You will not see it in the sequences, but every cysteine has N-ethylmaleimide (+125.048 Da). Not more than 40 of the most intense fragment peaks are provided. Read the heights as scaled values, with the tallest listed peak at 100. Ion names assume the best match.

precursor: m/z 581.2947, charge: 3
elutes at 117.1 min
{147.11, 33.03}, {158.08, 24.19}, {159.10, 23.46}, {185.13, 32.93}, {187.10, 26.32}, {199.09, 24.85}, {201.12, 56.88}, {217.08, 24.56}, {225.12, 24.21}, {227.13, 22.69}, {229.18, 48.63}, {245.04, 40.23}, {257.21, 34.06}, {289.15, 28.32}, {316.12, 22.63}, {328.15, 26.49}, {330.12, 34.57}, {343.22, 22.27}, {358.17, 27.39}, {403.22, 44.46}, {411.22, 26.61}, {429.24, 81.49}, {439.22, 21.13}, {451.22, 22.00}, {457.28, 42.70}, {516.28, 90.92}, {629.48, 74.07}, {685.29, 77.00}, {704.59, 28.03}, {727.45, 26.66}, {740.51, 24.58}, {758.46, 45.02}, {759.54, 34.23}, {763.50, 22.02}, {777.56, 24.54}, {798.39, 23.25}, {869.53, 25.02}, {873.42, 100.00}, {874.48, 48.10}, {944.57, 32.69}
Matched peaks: {"y1": 147.11, "a2": 229.18, "b2": 257.21, "y3": 289.15, "b3": 328.15, "b5^2+": 343.22, "y4": 403.22, "b4-18": 439.22, "b4": 457.28, "y5": 516.28, "y6": 629.48, "b5": 685.29, "b12^2+": 727.45, "y7": 758.46, "b6": 798.39, "b7": 869.53, "y8": 873.42, "y8 isotope": 874.48, "y9": 944.57}
Top candidate: (+42.01)-TIAECLADELINAAK
Confidence in the match: 0.85
Matched intensity: 57%
Backbone bonds with an ion: 12 of 14
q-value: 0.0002

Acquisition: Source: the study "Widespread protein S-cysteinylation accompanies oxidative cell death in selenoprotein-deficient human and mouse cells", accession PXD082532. Species listed for the study: Homo sapiens and Mus musculus. Sample details: extract: in-gel tryptic digest. Proteins were proteolysed with trypsin. Instrument and fragmentation method: Orbitrap Fusion Lumos, HCD. Expect fragment mass errors of up to 0.5 m/z.